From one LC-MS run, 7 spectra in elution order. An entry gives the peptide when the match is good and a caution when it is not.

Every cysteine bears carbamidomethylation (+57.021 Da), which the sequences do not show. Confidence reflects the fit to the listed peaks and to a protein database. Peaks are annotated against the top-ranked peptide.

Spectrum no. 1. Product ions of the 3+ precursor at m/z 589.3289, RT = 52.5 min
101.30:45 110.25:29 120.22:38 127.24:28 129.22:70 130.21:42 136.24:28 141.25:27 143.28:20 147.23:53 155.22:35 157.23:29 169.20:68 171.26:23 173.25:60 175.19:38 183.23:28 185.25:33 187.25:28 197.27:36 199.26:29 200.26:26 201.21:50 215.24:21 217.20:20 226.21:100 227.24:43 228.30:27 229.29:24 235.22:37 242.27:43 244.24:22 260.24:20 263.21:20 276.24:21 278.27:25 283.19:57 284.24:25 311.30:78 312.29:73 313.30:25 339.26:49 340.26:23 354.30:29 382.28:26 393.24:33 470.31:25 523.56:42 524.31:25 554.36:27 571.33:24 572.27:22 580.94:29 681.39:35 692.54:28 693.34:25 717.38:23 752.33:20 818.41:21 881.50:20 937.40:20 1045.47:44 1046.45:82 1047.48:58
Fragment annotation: {"147.23": "y1+", "1045.47": "y9+", "523.56": "y9++", "692.54": "y13++", "155.22": "b2+", "283.19": "b3+", "382.28": "b4+", "129.22": "y1-H2O+", "580.94": "b12-H2O++", "127.24": "a2+", "354.30": "a4+"}
Candidates, best first:
- GPQVPAGLPMTEAQLKK selected as M+1, probability 55%

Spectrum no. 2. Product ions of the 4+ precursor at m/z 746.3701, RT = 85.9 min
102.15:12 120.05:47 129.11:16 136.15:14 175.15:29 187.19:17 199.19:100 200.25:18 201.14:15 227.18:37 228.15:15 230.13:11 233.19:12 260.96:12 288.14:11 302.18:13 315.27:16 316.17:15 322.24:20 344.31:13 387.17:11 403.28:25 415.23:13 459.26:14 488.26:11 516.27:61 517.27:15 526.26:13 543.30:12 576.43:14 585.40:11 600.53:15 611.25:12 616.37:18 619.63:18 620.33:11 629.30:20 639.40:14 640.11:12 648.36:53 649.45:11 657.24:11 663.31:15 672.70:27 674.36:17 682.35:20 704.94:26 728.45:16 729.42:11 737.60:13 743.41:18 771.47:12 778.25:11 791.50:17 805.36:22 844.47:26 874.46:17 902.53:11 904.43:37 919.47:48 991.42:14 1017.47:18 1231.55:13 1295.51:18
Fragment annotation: {"175.15": "y1+", "322.24": "y2+", "459.26": "y3+", "230.13": "y3++", "516.27": "y4+", "629.30": "y5+", "315.27": "y5++", "743.41": "y6+", "844.47": "y7+", "991.42": "y8+", "576.43": "y9++", "1295.51": "y11+", "648.36": "y11++", "919.47": "y24+++", "227.18": "b2+", "199.19": "a2+", "704.94": "y12++ or b13-H2O++", "120.05": "immonium F", "517.27": "y4+ isotope"}
Candidates, best first:
- LLSDVQGEKIDEVFIGSCM(ox)TNIGHFR selected as M+1, probability 98%
PTMs: oxidation on M19
Order not fixed by the main ion series: S3-I15, G16-S17

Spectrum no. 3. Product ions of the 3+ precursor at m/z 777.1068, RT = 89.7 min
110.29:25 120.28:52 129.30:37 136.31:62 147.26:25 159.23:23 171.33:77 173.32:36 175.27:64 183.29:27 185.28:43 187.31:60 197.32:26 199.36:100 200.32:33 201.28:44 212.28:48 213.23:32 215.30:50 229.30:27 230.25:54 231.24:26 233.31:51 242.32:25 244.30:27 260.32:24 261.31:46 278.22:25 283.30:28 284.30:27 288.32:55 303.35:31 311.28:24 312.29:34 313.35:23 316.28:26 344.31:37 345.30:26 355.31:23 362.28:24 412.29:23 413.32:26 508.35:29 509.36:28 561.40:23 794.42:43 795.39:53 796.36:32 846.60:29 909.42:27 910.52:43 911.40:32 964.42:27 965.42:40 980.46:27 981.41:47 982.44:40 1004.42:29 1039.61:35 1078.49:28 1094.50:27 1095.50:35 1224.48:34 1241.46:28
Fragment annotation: {"175.27": "y1+", "303.35": "y2+", "795.39": "y13++", "508.35": "b5-NH3+", "185.28": "a2+", "965.42": "b9+ or b17++", "120.28": "immonium F"}
Candidates, best first:
- VLALKVDPESPESFM(ox)LRPKR selected as M+1, probability 35%
- LANLPLVRIGEDAHRNPAMLK selected as M+1, probability 20%
Different peptides fit this precursor.

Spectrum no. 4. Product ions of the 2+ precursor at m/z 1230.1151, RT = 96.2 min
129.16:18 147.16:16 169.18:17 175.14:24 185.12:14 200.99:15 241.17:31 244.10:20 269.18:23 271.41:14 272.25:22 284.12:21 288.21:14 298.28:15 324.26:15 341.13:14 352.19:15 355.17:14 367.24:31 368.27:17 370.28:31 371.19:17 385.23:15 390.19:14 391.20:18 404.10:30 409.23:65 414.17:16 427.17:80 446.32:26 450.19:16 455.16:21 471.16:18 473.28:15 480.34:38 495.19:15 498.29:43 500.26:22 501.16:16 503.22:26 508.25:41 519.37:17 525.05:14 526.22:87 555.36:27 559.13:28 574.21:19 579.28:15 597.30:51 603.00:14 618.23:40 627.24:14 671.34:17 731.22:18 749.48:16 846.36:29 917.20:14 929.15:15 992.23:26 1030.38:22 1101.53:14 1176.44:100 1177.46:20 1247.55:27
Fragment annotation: {"147.16": "y1+", "446.32": "y4+", "559.13": "y5+", "1176.44": "y10+", "1247.55": "y11+", "269.18": "b2+", "370.28": "b3+", "427.17": "b4+", "526.22": "b5+", "597.30": "b6+", "929.15": "b9+", "200.99": "y2-NH3+", "352.19": "b3-H2O+", "409.23": "b4-H2O+", "508.25": "b5-H2O+", "579.28": "b6-H2O+", "241.17": "a2+", "498.29": "a5+", "1177.46": "y10+ isotope"}
Candidates, best first:
- (+26)-ELTGVAGCDVAIAPPEMYIDLAK, probability 90%
PTMs: an acetaldehyde adduct on the N-terminus
Order not fixed by the main ion series: E1-L2, G7-D9, V10-I12, P14-Y18, D20-A22

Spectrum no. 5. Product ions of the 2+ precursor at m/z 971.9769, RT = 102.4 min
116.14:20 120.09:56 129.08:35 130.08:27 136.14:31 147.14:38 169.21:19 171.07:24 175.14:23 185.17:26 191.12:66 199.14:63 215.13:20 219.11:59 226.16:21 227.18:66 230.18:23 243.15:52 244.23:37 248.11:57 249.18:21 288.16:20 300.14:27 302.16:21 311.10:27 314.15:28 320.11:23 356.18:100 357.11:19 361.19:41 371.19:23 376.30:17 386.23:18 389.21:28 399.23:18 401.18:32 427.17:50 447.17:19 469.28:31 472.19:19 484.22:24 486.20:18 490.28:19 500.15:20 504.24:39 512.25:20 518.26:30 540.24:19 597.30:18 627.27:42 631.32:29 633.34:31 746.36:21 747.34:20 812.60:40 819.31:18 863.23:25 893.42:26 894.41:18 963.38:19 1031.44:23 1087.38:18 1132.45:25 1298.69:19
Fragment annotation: {"147.14": "y1+", "248.11": "y2+", "361.19": "y3+", "504.24": "y4+", "633.34": "y5+", "746.36": "y6+", "893.42": "y7+", "812.60": "y13++", "219.11": "b2+", "320.11": "b3+", "129.08": "y1-H2O+", "230.18": "y2-H2O+", "486.20": "y4-H2O+", "302.16": "b3-H2O+", "389.21": "b4-H2O+", "518.26": "b5-H2O+", "191.12": "a2+", "120.09": "immonium F", "894.41": "y7+ isotope"}
Candidates, best first:
- AFTSEEFTHFLEE(me)LTK, probability 55%
- AFTSEEFTHFLE(me)ELTK, probability 35%
Too few site-determining ions to place the modification firmly.

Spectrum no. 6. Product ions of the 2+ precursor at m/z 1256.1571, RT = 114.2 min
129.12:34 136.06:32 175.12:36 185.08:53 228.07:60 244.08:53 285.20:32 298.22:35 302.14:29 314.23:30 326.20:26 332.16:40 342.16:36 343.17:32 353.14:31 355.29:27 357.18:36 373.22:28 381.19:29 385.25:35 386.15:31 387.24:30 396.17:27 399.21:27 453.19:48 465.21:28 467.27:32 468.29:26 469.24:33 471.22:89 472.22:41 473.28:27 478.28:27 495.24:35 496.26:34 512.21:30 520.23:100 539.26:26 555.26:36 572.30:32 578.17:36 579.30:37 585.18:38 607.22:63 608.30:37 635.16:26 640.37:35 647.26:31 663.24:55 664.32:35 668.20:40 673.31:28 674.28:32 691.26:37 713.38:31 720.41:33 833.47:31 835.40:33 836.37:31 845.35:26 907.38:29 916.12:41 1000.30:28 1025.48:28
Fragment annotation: {"520.23": "y4+", "607.22": "y5+", "720.41": "y6+", "833.47": "y7+", "185.08": "b2+", "298.22": "b3+", "555.26": "b6+", "668.20": "b7+", "399.21": "a4+", "136.06": "immonium Y"}
Candidates, best first:
- LALEAGLLTTDDDYSVLLSPEFK selected as M+1, probability 90%
PTMs: none
Order not fixed by the main ion series: L1-A2, E4-G6, L8-V16, P20-K23

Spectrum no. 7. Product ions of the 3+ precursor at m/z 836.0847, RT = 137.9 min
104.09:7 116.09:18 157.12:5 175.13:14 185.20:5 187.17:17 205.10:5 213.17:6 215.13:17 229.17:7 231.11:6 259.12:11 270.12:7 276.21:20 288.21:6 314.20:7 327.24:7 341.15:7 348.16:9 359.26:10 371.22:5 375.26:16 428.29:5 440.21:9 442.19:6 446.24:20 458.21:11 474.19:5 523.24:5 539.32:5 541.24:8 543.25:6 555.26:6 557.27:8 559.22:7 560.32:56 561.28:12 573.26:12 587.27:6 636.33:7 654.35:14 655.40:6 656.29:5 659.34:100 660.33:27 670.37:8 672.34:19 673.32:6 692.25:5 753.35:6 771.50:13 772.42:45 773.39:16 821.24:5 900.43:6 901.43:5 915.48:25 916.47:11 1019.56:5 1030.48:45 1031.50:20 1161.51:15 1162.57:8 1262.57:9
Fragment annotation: no assignments
Candidates, best first: no reliable match

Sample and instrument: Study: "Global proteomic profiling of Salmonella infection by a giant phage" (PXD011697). The sample was obtained from Salmonella phage SPN3US. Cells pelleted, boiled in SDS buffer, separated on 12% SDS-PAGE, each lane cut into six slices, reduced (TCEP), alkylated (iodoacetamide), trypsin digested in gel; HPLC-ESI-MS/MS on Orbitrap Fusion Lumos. Sample conditions: material: cells; medium: M9CA medium with glucose. The proteins had been digested by trypsin. Acquisition was done on Orbitrap Fusion Lumos. Fragment tolerance: 0.5 m/z.